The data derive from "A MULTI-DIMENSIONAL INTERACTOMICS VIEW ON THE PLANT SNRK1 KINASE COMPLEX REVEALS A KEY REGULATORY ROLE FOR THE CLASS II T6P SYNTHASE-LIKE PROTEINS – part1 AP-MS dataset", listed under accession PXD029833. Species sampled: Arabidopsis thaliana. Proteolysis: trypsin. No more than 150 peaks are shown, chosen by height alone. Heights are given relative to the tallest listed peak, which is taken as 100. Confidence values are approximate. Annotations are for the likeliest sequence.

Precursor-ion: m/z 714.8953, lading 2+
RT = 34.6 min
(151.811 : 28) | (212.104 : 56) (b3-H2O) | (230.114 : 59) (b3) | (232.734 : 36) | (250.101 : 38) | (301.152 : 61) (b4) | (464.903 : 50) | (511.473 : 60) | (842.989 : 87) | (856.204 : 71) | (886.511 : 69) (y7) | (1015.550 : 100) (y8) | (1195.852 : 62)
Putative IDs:
#1 ASAALENLQLDRK: fairly high
PTMs: none
Chemical formula: C60H105N19O21
Mass error: +2.0 ppm
Explained intensity: 44%
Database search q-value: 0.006
Residues whose order the peaks leave open: A1-A3, N7-K13